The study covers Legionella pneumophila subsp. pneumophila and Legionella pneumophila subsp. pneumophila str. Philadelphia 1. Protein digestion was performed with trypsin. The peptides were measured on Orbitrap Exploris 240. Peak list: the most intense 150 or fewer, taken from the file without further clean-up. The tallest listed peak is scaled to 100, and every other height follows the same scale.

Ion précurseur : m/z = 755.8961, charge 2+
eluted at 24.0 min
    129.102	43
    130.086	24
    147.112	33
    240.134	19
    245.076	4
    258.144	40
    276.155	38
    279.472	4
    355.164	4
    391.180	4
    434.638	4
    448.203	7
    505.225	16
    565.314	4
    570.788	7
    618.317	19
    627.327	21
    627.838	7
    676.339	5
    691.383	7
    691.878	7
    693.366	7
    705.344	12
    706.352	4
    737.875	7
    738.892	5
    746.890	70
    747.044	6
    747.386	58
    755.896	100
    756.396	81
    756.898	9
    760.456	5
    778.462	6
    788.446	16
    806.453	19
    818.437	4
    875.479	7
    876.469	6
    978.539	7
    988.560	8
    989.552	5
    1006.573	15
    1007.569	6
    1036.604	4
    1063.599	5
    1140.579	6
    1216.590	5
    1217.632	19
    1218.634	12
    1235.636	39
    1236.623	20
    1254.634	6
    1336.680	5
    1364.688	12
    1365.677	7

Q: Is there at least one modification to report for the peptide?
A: Yes, as follows: carbamidomethylation on H4.

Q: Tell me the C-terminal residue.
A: K (lysine).

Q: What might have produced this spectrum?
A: {"EKIH(cam)QISLGGDEK": "90%"}

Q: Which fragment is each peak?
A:
  147.112 y1+
  276.155 y2+
  391.180 y3+
  448.203 y4+
  505.225 y5+
  618.317 y6+
  705.344 y7+
  818.437 y8+
  1140.579 y10+
  570.788 y10++
  627.327 y11++
  691.383 y12++
  258.144 b2+
  565.314 b4+
  693.366 b5+
  806.453 b6+
  1006.573 b8+
  1063.599 b9+
  1235.636 b11+
  1364.688 b12+
  129.102 y1-H2O+
  130.086 y1-NH3+
  1236.623 y11-NH3+
  240.134 b2-H2O+
  676.339 b5-NH3+
  788.446 b6-H2O+
  875.479 b7-H2O+
  876.469 b7-NH3+
  988.560 b8-H2O+
  1217.632 b11-H2O+
  778.462 a6+
  1336.680 a12+
  746.890 precursor-H2O++
  755.896 precursor++
  245.076 int(DE)
  706.352 y7+ 13C
  747.386 precursor-H2O++ 13C
  756.396 precursor++ 13C
  756.898 precursor++ 13C2
  1007.569 b8+ 13C
  1218.634 b11-H2O+ 13C

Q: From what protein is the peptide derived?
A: Propionyl CoA carboxylase beta subunit (lpg1827, Q5ZUH1, Legionella pneumophila), residues 31 to 43.

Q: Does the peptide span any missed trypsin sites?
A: 1: after K2.

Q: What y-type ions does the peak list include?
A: y1, y2, y3, y4, y5, y6, y7, y8, y10, y11 and y12.